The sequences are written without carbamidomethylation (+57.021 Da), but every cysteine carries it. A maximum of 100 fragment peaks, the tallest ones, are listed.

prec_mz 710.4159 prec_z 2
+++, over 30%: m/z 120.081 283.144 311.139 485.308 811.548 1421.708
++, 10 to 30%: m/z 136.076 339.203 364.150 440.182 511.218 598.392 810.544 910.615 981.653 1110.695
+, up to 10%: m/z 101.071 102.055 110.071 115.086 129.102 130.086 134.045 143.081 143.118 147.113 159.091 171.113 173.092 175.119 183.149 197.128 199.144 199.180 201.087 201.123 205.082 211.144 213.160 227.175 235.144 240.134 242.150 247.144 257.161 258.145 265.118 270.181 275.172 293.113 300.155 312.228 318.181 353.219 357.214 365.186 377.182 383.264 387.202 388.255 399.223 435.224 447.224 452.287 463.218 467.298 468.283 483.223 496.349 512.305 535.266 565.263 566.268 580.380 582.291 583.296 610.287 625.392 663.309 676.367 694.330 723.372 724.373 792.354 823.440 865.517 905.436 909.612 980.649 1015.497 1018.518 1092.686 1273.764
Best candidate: FYEAVVLLPLQK
Match confidence: very strong, 99%
Not ruled out: none close
PTMs: none
Formula: C70H110N14O17
Mass error: -0.1 ppm
Explained intensity: 70%
Cleavages seen: 9 of 11
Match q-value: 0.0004
Measured neutral mass: 1418.817 Da
Residues the ladder does not order: F1-Y2, V6-L7
What each peak is: 101.071 = immonium Q | 102.055 = immonium E | 120.081 = immonium F | 129.102 = y(1)-H2O | 130.086 = y(1)-NH3 | 136.076 = immonium Y | 143.118 = int. AV-CO | 147.113 = y(1) | 171.113 = int. AV | 173.092 = int. EA-CO | 183.149 = int. LP-CO | 199.144 = int. VV | 199.180 = int. LL-CO | 201.087 = int. EA | 211.144 = int. LP | 213.160 = int. VL | 227.175 = int. LL | 242.150 = int. LQ | 257.161 = y(2)-H2O | 258.145 = y(2)-NH3 | 265.118 = int. YE-CO | 270.181 = int. AVV | 275.172 = y(2) | 283.144 = a(2) | 293.113 = int. YE | 300.155 = int. EAV | 311.139 = b(2) | 312.228 = int. VVL | 339.203 = int. PLQ | 364.150 = int. YEA | 383.264 = int. AVVL | 388.255 = y(3) | 399.223 = int. EAVV | 440.182 = b(3) | 452.287 = int. LPLQ | 463.218 = int. YEAV | 467.298 = y(4)-H2O | 468.283 = y(4)-NH3 | 483.223 = a(4) | 485.308 = y(4) | 511.218 = b(4) | 582.291 = a(5) | 598.392 = y(5) | 610.287 = b(5) | 810.544 = y(7) | 909.612 = y(8) | 980.649 = y(9)

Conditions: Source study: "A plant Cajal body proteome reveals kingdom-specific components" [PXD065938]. The sample was taken from Nicotiana benthamiana. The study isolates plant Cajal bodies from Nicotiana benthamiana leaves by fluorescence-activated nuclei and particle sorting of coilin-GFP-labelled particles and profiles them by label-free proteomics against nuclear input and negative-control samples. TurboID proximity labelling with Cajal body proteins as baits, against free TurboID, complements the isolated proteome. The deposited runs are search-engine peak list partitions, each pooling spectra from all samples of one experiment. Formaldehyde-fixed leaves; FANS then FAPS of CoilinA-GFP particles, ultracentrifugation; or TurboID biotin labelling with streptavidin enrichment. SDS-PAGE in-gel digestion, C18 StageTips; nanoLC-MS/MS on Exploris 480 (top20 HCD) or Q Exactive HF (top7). Sample conditions: material: leaf nuclear fractions and isolated Cajal bodies; extract: fluorescence-activated sorted nuclei and particles, crosslink reversed; method: label-free, Orbitrap Exploris 480, top20 HCD; pooled peak list. Digested with trypsin. The peak lists were processed by MaxQuant, which moves fragments of known charge to their 1+ m/z.